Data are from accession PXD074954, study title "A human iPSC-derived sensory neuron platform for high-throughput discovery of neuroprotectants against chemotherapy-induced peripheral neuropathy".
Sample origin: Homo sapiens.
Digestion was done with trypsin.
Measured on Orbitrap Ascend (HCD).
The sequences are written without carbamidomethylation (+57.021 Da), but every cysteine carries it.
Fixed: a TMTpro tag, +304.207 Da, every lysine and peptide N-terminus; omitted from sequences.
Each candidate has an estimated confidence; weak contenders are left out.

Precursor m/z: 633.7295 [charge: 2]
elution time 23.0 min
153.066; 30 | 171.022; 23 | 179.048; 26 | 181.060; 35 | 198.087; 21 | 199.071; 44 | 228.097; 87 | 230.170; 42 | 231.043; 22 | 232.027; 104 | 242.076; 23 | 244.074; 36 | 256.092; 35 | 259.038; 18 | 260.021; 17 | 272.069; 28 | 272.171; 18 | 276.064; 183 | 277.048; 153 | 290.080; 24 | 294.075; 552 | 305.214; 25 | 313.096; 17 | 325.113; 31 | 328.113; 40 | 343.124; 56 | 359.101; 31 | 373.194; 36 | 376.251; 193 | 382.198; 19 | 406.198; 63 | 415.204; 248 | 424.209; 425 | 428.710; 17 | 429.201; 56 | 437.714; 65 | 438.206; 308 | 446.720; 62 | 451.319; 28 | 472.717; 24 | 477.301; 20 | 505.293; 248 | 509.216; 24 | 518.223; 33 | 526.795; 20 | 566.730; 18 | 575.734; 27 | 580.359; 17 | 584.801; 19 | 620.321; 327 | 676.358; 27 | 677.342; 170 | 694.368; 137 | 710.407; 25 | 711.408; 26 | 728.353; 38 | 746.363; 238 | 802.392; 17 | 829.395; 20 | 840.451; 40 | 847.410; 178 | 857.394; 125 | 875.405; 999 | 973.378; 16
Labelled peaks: 294.08 [y2 +CD], 376.25 [b1 +A], 505.29 [b2 +E], 620.32 [b3 +D], 677.34 [b4 +G], 973.38 [b6 +S(ph)E], 276.06 [y2-H2O], 746.36 [b5-H3PO4], 875.41 [b6-H3PO4], 477.30 [a2], 272.07 [internal EC-H2O], 290.08 [internal EC], 305.21 [tag ion]
Candidate peptides:
1. AEDGS(ph)ECD (99%)
PTMs: phosphorylation on S5
Elemental formula: C39[13C]7H73N10[15N]2O25PS
Calculated monoisotopic mass: 1265.4444 Da
Precursor mass error: +0.1 ppm
Intensity explained: 50%
Bond coverage: 5 of 7
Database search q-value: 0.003
Species: Homo sapiens
Stretches of unproven order: S5-E6, C7-D8